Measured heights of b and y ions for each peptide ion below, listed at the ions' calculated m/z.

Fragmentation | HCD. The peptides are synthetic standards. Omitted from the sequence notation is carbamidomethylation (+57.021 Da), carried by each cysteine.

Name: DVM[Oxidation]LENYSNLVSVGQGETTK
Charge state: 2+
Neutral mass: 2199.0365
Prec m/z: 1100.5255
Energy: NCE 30
147.113 -- 4 [y1+]
215.103 -- 7 [b2+]
349.208 -- 14 [y3+]
362.138 -- 63 [b3+]
475.222 -- 6 [b4+]
535.272 -- 25 [y5+]
604.265 -- 15 [b5+]
720.352 -- 90 [y7+]
819.421 -- 19 [y8+]
881.371 -- 7 [b7+]
906.453 -- 100 [y9+]
1005.521 -- 28 [y10+]
1118.605 -- 7 [y11+]
1195.530 -- 11 [b10+]
1232.648 -- 9 [y12+]
1319.680 -- 33 [y13+]
1482.743 -- 8 [y14+]
1596.786 -- 14 [y15+]

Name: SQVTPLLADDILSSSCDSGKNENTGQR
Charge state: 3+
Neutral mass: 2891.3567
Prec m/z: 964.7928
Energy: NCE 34
175.119 -- 11 [y1+]
216.098 -- 100 [b2+]
303.178 -- 1 [y2+]
315.166 -- 25 [b3+]
360.199 -- 8 [y3+]
416.214 -- 15 [b4+]
461.247 -- 5 [y4+]
545.765 -- 2 [y10++]
575.290 -- 10 [y5+]
704.332 -- 5 [y6+]
739.435 -- 3 [b7+]
770.326 -- 3 [y14++]
813.842 -- 7 [y15++]
818.375 -- 13 [y7+]
870.384 -- 6 [y16++]
926.926 -- 5 [y17++]
946.470 -- 3 [y8+]
984.440 -- 5 [y18++]
1003.492 -- 6 [y9+]
1041.953 -- 4 [y19++]
1077.472 -- 9 [y20++]
1090.524 -- 17 [y10+]
1134.014 -- 5 [y21++]
1205.551 -- 6 [y11+]
1239.082 -- 14 [y23++]
1289.606 -- 5 [y24++]
1365.581 -- 6 [y12+]
1452.613 -- 9 [y13+]
1539.645 -- 11 [y14+]
1626.677 -- 19 [y15+]
1739.761 -- 8 [y16+]
1967.872 -- 2 [y18+]

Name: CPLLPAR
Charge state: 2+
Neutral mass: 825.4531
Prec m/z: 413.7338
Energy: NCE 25
175.119 -- 15 [y1+]
228.650 -- 1 [y4++]
246.156 -- 2 [y2+]
258.091 -- 9 [b2+]
285.192 -- 1 [y5++]
333.719 -- 66 [y6++]
343.209 -- 100 [y3+]
371.175 -- 41 [b3+]
456.293 -- 55 [y4+]
484.259 -- 10 [b4+]
569.377 -- 69 [y5+]
652.349 -- 2 [b6+]
666.430 -- 24 [y6+]

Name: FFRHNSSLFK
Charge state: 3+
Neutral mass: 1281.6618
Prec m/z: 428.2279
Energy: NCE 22
147.113 -- 37 [y1+]
294.181 -- 12 [y2+]
294.656 -- 26 [b4++]
348.190 -- 7 [y6++]
351.677 -- 29 [b5++]
395.193 -- 32 [b6++]
407.265 -- 7 [y3+]
416.719 -- 3 [y7++]
438.709 -- 34 [b7++]
451.245 -- 6 [b3+]
494.297 -- 22 [y4+]
494.770 -- 62 [y8++]
495.251 -- 70 [b8++]
568.304 -- 100 [y9++]
581.329 -- 22 [y5+]
588.304 -- 22 [b4+]
695.372 -- 22 [y6+]
876.411 -- 5 [b7+]
989.495 -- 11 [b8+]

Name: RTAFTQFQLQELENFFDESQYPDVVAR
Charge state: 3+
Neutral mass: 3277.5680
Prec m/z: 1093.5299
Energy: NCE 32
165.100 -- 2 [b3++]
175.119 -- 16 [y1+]
246.156 -- 31 [y2+]
258.156 -- 2 [b2+]
289.158 -- 1 [b5++]
328.690 -- 3 [y6++]
329.193 -- 7 [b3+]
345.224 -- 30 [y3+]
353.188 -- 5 [b6++]
410.222 -- 1 [y7++]
426.722 -- 4 [b7++]
444.293 -- 33 [y4+]
474.251 -- 1 [y8++]
476.262 -- 14 [b4+]
490.751 -- 7 [b8++]
547.293 -- 9 [b9++]
559.320 -- 7 [y5+]
577.309 -- 9 [b5+]
611.322 -- 6 [b10++]
656.373 -- 100 [y6+]
675.844 -- 19 [b11++]
705.368 -- 22 [b6+]
713.336 -- 1 [y12++]
732.386 -- 2 [b12++]
796.907 -- 3 [b13++]
819.436 -- 39 [y7+]
852.436 -- 13 [b7+]
853.928 -- 2 [b14++]
927.463 -- 9 [b15++]
947.495 -- 12 [y8+]
980.495 -- 22 [b8+]
1034.526 -- 23 [y9+]
1093.579 -- 26 [b9+]
1163.569 -- 12 [y10+]
1166.548 -- 1 [b19++]
1221.637 -- 12 [b10+]
1278.596 -- 19 [y11+]
1312.109 -- 1 [b21++]
1350.680 -- 13 [b11+]
1425.664 -- 15 [y12+]
1463.764 -- 5 [b12+]
1572.733 -- 3 [y13+]
1592.807 -- 6 [b13+]
1686.776 -- 3 [y14+]
1706.850 -- 2 [b14+]
1815.818 -- 1 [y15+]
1853.918 -- 1 [b15+]

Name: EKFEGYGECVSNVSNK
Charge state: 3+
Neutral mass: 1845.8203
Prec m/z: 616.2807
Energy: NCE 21
147.113 -- 3 [y1+]
258.145 -- 7 [b2+]
261.156 -- 6 [y2+]
281.153 -- 1 [y5++]
324.669 -- 8 [y6++]
348.188 -- 22 [y3+]
374.203 -- 9 [y7++]
377.674 -- 1 [b6++]
405.213 -- 2 [b3+]
406.185 -- 1 [b7++]
447.256 -- 9 [y4+]
454.219 -- 28 [y8++]
470.706 -- 9 [b8++]
518.740 -- 5 [y9++]
534.256 -- 7 [b4+]
547.251 -- 11 [y10++]
550.721 -- 23 [b9++]
561.299 -- 19 [y5+]
600.255 -- 15 [b10++]
628.782 -- 3 [y11++]
643.772 -- 6 [b11++]
648.331 -- 100 [y6+]
657.293 -- 9 [y12++]
700.793 -- 4 [b12++]
721.814 -- 2 [y13++]
747.400 -- 33 [y7+]
750.327 -- 7 [b13++]
754.341 -- 7 [b6+]
793.843 -- 2 [b14++]
795.349 -- 5 [y14++]
811.362 -- 4 [b7+]
850.865 -- 1 [b15++]
859.396 -- 1 [y15++]
907.430 -- 19 [y8+]
940.405 -- 10 [b8+]
1036.473 -- 2 [y9+]
1093.494 -- 2 [y10+]
1100.435 -- 8 [b9+]
1199.504 -- 3 [b10+]
1286.536 -- 1 [b11+]
1400.579 -- 1 [b12+]